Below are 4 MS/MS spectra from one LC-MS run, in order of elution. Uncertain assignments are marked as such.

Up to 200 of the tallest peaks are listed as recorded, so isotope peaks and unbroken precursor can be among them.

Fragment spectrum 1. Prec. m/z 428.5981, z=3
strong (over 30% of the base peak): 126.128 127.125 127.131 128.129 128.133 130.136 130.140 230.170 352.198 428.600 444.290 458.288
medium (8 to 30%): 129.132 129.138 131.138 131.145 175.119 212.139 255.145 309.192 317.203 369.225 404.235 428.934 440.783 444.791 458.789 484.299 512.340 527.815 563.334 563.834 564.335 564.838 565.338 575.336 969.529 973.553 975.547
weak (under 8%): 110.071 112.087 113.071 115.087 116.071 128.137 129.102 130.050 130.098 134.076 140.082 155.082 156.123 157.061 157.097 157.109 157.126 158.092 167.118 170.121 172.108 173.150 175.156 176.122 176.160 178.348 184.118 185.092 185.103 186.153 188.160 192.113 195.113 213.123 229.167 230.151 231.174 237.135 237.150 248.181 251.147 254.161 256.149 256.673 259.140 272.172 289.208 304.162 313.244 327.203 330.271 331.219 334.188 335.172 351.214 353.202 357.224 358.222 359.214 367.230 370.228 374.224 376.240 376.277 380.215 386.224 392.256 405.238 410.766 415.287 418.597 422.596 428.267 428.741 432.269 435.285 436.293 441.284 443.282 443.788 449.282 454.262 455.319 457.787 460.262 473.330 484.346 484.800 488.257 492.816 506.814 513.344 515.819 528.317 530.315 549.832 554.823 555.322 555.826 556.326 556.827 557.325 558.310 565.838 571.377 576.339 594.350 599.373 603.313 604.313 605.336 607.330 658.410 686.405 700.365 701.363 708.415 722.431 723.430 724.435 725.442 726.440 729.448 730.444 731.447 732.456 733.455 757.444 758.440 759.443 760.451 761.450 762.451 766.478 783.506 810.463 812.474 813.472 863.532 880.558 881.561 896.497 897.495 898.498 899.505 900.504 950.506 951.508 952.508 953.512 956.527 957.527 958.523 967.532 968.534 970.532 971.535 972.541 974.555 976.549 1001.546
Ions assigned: 112.09 -> immonium R-NH3; 126.13 -> tag reporter; 127.13 -> tag reporter; 127.13 -> tag reporter; 128.13 -> tag reporter; 128.13 -> tag reporter; 128.14 -> tag reporter; 129.13 -> tag reporter; 129.14 -> tag reporter; 130.14 -> tag reporter; 130.14 -> tag reporter; 131.14 -> tag reporter; 131.15 -> tag reporter; 157.11 -> y1-H2O+; 158.09 -> y1-NH3+; 175.12 -> y1+; 176.12 -> y1+ 13C; 230.17 -> tag ion; 231.17 -> tag ion 13C; 254.16 -> y2-H2O+; 255.15 -> y2-NH3+; 256.15 -> y2-NH3+ 13C; 272.17 -> y2+; 289.21 -> a1+; 317.20 -> b1+; 351.21 -> y3-H2O+; 352.20 -> y3-NH3+; 353.20 -> y3-NH3+ 13C; 369.23 -> y3+; 370.23 -> y3+ 13C; 376.24 -> a2+; 386.22 -> b2-H2O+; 392.26 -> y5++; 404.24 -> b2+; 405.24 -> b2+ 13C; 422.60 -> p-H2O+++; 428.60 -> p+++; 428.93 -> p+++ 13C; 432.27 -> y6-NH3++; 440.78 -> y6++; 441.28 -> y6++ 13C; 449.28 -> b5-H2O++; 458.29 -> b5++; 458.79 -> b5++ 13C; 484.30 -> y7++; 484.80 -> y7++ 13C; 506.81 -> b6++; 512.34 -> int(PGK(tmt)); 513.34 -> int(PGK(tmt)) 13C; 530.32 -> a4+; 558.31 -> b4+; 599.37 -> int(SPGK(tmt)); 766.48 -> y5-NH3+; 783.51 -> y5+; 863.53 -> y6-NH3+; 880.56 -> y6+; 881.56 -> y6+ 13C
Candidate: (tmt)-SSPGK(tmt)PPR
Confidence: 99%
Modified residues: a TMT 6/10/11-plex tag on the N-terminus and a TMT 6/10/11-plex tag on K5 | Chemical formula: C51[13C]8H100N14[15N]2O15 | Error: -3.0 ppm | Bond coverage: 7 of 7 | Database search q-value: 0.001 | Residues whose order the peaks leave open: none

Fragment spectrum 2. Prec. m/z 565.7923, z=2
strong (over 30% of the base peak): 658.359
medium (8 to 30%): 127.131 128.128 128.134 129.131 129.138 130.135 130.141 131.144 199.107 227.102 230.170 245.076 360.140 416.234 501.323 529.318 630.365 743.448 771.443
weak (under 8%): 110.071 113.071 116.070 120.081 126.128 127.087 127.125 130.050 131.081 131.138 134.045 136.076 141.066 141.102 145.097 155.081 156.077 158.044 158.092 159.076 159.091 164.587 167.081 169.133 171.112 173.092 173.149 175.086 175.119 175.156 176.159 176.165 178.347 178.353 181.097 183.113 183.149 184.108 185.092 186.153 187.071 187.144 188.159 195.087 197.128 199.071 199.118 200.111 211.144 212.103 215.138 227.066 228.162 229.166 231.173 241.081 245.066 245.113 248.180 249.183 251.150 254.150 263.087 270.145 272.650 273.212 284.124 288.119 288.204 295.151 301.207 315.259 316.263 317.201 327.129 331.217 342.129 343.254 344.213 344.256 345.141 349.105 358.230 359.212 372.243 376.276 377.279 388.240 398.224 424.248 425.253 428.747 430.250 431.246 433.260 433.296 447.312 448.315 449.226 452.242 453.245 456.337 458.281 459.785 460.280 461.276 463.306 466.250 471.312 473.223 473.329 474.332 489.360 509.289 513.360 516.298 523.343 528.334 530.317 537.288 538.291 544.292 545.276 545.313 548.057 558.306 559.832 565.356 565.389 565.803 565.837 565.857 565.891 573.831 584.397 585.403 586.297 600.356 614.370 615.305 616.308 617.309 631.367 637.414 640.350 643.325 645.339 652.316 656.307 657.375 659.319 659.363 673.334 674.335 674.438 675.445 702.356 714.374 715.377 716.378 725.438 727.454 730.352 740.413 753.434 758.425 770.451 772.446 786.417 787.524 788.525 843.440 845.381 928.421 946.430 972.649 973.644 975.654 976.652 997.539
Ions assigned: 126.13 -> tag reporter; 127.13 -> tag reporter; 127.13 -> tag reporter; 128.13 -> tag reporter; 128.13 -> tag reporter; 129.13 -> tag reporter; 129.14 -> tag reporter; 130.14 -> tag reporter; 130.14 -> tag reporter; 131.14 -> tag reporter; 131.14 -> tag reporter; 134.05 -> y1+; 171.11 -> int(GL); 183.15 -> int(LP-CO); 199.11 -> int(PE-CO); 200.11 -> int(PE-CO) 13C; 211.14 -> int(LP); 227.10 -> int(PE); 230.17 -> tag ion; 231.17 -> tag ion 13C; 245.08 -> y2-H2O+; 263.09 -> y2+; 331.22 -> a1+; 342.13 -> y3-H2O+; 359.21 -> b1+; 360.14 -> y3+; 388.24 -> a2+; 398.22 -> b2-H2O+; 416.23 -> b2+; 473.22 -> y4+; 501.32 -> a3+; 529.32 -> b3+; 530.32 -> b3+ 13C; 630.37 -> a4+; 631.37 -> a4+ 13C; 640.35 -> b4-H2O+; 658.36 -> b4+; 659.36 -> b4+ 13C; 743.45 -> a5+; 753.43 -> b5-H2O+; 771.44 -> b5+; 772.45 -> b5+ 13C; 997.54 -> b7+
Candidate: (tmt)-EGLELPED
Confidence: 99%
Modified residues: a TMT 6/10/11-plex tag on the N-terminus | Chemical formula: C46[13C]4H80N9[15N]O19 | Error: -0.5 ppm | Bond coverage: 7 of 7 | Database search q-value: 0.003 | Residues whose order the peaks leave open: none

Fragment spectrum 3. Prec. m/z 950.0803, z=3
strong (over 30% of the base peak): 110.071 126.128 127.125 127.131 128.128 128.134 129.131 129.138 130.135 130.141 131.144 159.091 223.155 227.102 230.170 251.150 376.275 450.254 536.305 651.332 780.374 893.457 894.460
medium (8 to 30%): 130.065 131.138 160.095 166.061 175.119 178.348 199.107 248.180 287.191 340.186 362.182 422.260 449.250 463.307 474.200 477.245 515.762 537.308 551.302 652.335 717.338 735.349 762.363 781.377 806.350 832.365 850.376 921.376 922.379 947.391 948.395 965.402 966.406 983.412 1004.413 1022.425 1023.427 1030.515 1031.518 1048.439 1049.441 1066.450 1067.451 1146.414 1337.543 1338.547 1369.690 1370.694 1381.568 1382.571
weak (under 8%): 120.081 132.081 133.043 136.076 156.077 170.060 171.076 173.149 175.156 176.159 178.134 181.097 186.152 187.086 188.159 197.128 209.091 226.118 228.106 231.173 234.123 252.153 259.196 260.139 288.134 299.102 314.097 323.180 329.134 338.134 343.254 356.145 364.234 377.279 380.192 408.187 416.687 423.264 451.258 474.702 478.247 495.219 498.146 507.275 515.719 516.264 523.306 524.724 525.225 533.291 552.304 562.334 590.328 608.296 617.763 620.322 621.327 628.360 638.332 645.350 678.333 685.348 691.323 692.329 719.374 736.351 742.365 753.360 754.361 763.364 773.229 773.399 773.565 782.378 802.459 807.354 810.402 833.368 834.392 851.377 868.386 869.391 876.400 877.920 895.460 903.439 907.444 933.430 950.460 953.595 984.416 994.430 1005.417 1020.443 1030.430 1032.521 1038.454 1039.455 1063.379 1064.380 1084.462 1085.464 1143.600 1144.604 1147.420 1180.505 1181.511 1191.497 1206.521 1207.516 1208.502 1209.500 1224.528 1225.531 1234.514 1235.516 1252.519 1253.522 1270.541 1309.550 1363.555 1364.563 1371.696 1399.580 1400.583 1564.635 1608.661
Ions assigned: 110.07 -> immonium H; 126.13 -> tag reporter; 127.13 -> tag reporter; 127.13 -> tag reporter; 128.13 -> tag reporter; 128.13 -> tag reporter; 129.13 -> tag reporter; 129.14 -> tag reporter; 130.14 -> tag reporter; 130.14 -> tag reporter; 131.14 -> tag reporter; 131.14 -> tag reporter; 133.04 -> immonium C(cam); 136.08 -> immonium Y; 159.09 -> immonium W; 160.10 -> immonium W 13C; 199.11 -> int(EP-CO); 209.09 -> int(EP-H2O); 223.16 -> int(IH-CO); 227.10 -> int(EP); 228.11 -> int(EP) 13C; 230.17 -> tag ion; 231.17 -> tag ion 13C; 251.15 -> int(IH); 252.15 -> int(IH) 13C; 259.20 -> a1+; 287.19 -> b1+; 338.13 -> int(EPE-H2O); 340.19 -> int(PEI); 356.15 -> int(EPE); 362.18 -> int(EIH-H2O); 364.23 -> int(IHL); 376.28 -> y1+; 377.28 -> y1+ 13C; 380.19 -> int(EIH); 422.26 -> a2+; 423.26 -> a2+ 13C; 450.25 -> b2+; 451.26 -> b2+ 13C; 477.25 -> int(PEIH); 478.25 -> int(PEIH) 13C; 495.22 -> int(HLED); 515.76 -> y6++; 516.26 -> y6++ 13C; 523.31 -> a3+; 533.29 -> b3-H2O+; 536.31 -> y2+; 537.31 -> y2+ 13C; 551.30 -> b3+; 552.30 -> b3+ 13C; 590.33 -> int(PEIHL); 620.32 -> b4-H2O+; 621.33 -> b4-H2O+ 13C; 638.33 -> b4+; 651.33 -> y3+; 652.34 -> y3+ 13C; 685.35 -> y9++; 719.37 -> int(PEIHLE); 735.35 -> b5-H2O+; 736.35 -> b5-H2O+ 13C; 753.36 -> b5+; 754.36 -> b5+ 13C; 762.36 -> y4-H2O+; 763.36 -> y4-H2O+ 13C; 780.37 -> y4+; 781.38 -> y4+ 13C; 782.38 -> y4+ 13C2; 834.39 -> y11-NH3++; 850.38 -> b6-H2O+; 851.38 -> b6-H2O+ 13C; 868.39 -> b6+; 869.39 -> b6+ 13C; 893.46 -> y5+; 894.46 -> y5+ 13C; 895.46 -> y5+ 13C2; 965.40 -> b7-H2O+; 966.41 -> b7-H2O+ 13C; 983.41 -> b7+; 984.42 -> b7+ 13C; 1030.52 -> y6+; 1031.52 -> y6+ 13C; 1032.52 -> y6+ 13C2; 1048.44 -> y14++; 1066.45 -> b8-H3PO4+; 1067.45 -> b8-H3PO4+ 13C; 1143.60 -> y7+; 1146.41 -> b8-H2O+; 1147.42 -> b8-H2O+ 13C; 1252.52 -> b9-H3PO4+; 1253.52 -> b9-H3PO4+ 13C; 1369.69 -> y9+; 1370.69 -> y9+ 13C; 1371.70 -> y9+ 13C2; 1381.57 -> b10-H3PO4+; 1382.57 -> b10-H3PO4+ 13C
Candidate: (tmt)-GYTSDDDT(ph)WEPEIHLEDC(cam)K(tmt)
Confidence: 70%
Other candidates: (tmt)-GYTS(ph)DDDTWEPEIHLEDC(cam)K(tmt), 20%
The fragments leave the site open.

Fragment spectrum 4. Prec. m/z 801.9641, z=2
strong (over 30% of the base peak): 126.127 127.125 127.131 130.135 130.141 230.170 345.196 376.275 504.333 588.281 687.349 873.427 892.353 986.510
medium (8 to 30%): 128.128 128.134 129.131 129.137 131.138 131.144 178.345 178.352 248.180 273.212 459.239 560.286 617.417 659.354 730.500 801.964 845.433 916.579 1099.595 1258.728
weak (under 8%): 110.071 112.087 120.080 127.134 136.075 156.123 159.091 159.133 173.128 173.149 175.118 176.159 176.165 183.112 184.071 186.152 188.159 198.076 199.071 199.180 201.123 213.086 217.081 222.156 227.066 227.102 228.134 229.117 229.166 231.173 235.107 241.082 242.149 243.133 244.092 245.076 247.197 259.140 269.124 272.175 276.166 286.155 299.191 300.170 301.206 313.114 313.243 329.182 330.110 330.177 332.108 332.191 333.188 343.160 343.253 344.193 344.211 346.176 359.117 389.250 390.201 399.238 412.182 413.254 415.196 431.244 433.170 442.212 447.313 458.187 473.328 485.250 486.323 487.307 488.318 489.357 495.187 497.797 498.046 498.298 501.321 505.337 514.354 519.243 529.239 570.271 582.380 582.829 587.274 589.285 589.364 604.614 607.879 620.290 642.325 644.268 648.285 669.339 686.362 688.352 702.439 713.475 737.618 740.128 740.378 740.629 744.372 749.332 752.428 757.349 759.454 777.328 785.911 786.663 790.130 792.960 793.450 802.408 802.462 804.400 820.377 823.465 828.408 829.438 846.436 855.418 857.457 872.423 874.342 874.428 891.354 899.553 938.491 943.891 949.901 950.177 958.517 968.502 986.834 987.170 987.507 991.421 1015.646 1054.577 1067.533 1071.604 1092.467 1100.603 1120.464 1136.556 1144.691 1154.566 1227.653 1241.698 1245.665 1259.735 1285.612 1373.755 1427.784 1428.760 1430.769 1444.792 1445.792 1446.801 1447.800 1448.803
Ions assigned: 126.13 -> tag reporter; 127.13 -> tag reporter; 127.13 -> tag reporter; 127.13 -> tag reporter; 128.13 -> tag reporter; 128.13 -> tag reporter; 129.13 -> tag reporter; 129.14 -> tag reporter; 130.14 -> tag reporter; 130.14 -> tag reporter; 131.14 -> tag reporter; 131.14 -> tag reporter; 159.09 -> immonium W; 201.12 -> int(EV-CO); 229.12 -> int(EV); 230.17 -> tag ion; 231.17 -> tag ion 13C; 242.15 -> int(IQ); 244.09 -> int(NE); 272.18 -> int(WL-CO); 286.16 -> int(VW); 300.17 -> int(WL); 343.16 -> int(NEV); 345.20 -> b1+; 376.28 -> y1+; 399.24 -> int(VWL); 413.25 -> int(WLI); 415.20 -> int(EVW); 431.24 -> a2+; 442.21 -> b2-NH3+; 459.24 -> b2+; 486.32 -> y2-H2O+; 487.31 -> y2-NH3+; 504.33 -> y2+; 505.34 -> y2+ 13C; 529.24 -> int(NEVW); 560.29 -> a3+; 570.27 -> b3-H2O+; 588.28 -> b3+; 589.29 -> b3+ 13C; 617.42 -> y3+; 659.35 -> a4+; 669.34 -> b4-H2O+; 687.35 -> b4+; 688.35 -> b4+ 13C; 713.48 -> y4-NH3+; 730.50 -> y4+; 792.96 -> p-H2O++; 793.45 -> p-NH3++; 801.96 -> p++; 802.46 -> p++ 13C; 845.43 -> a5+; 846.44 -> a5+ 13C; 855.42 -> b5-H2O+; 873.43 -> b5+; 874.43 -> b5+ 13C; 899.55 -> y5-NH3+; 916.58 -> y5+; 958.52 -> a6+; 968.50 -> b6-H2O+; 986.51 -> b6+; 987.51 -> b6+ 13C; 1015.65 -> y6+; 1071.60 -> a7+; 1099.60 -> b7+; 1100.60 -> b7+ 13C; 1144.69 -> y7+; 1227.65 -> b8+; 1241.70 -> y8-NH3+; 1258.73 -> y8+; 1259.74 -> y8+ 13C
Candidate: (tmt)-N(deam)NEVWLIQK(tmt)
Confidence: 99%
Modified residues: a TMT 6/10/11-plex tag on the N-terminus, deamidation on N1 and a TMT 6/10/11-plex tag on K9 | Chemical formula: C68[13C]8H121N15[15N]2O20 | Error: -2.9 ppm | Bond coverage: 8 of 8 | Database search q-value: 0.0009 | Residues whose order the peaks leave open: none

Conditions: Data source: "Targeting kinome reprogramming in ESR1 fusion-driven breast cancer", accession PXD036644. The study covers Homo sapiens and Mus musculus. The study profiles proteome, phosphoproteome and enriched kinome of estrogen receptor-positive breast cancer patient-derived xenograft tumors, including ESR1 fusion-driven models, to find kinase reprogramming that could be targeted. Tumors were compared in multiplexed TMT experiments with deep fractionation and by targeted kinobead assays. Cryo-pulverized tumors lysed in 8M urea, LysC/trypsin digested, TMT11 labelled, high-pH RP fractionated (96 to 25 fractions); Fe-NTA phosphopeptide enrichment; Easy-nLC 1200 with Orbitrap Fusion Lumos, HCD. Sample details: material: patient-derived xenograft tumor; clinical group: ER-positive breast cancer; fraction: 04. Proteolytic enzyme: trypsin. The spectra were recorded with HCD fragmentation.